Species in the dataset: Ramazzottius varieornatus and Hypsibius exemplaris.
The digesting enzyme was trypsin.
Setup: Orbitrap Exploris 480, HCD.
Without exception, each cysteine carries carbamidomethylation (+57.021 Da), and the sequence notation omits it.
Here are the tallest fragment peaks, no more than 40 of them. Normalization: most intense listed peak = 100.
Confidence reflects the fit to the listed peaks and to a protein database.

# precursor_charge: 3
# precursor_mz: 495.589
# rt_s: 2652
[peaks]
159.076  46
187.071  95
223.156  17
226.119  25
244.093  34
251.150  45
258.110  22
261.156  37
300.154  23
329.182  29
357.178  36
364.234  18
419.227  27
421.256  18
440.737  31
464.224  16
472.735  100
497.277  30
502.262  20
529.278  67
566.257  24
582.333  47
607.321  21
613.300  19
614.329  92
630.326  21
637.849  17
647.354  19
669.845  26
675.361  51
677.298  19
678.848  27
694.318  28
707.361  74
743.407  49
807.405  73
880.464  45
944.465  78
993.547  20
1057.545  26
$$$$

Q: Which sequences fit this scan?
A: {"AGEGIIHLQM(+15.99)GTNK": "99%"}

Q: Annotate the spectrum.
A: 261.156 is y2 | 419.227 is y4 | 566.257 is y5 | 694.318 is y6 | 807.405 is y7 | 944.465 is y8 | 472.735 is y8^2 | 1057.545 is y9 | 529.278 is y9^2 | 614.329 is y11^2 | 678.848 is y12^2 | 707.361 is y13^2 | 258.110 is b3 | 502.262 is y5-CH4SO | 630.326 is y6-CH4SO | 677.298 is y6-NH3 | 743.407 is y7-CH4SO | 880.464 is y8-CH4SO | 440.737 is y8-CH4SO^2 | 464.224 is y8-NH3^2 | 993.547 is y9-CH4SO | 497.277 is y9-CH4SO^2 | 582.333 is y11-CH4SO^2 | 669.845 is y12-H2O^2 | 675.361 is y13-CH4SO^2 | 159.076 is int. GT | 187.071 is int. GE | 223.156 is int. IH-CO | 244.093 is int. GEG | 251.150 is int. IH | 300.154 is int. EGI | 357.178 is int. GEGI | 364.234 is int. IIH | 421.256 is int. GIIH

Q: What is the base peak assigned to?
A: That's y8^2 at m/z 472.735, in other words the last 8 residues (HLQMGTNK), charge 2+.

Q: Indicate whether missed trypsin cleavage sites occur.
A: There are none.

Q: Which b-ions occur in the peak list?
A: b3.

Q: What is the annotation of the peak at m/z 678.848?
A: Ion y12^2 is the peak at m/z 678.848: the last 12 residues (EGIIHLQMGTNK), charge 2+.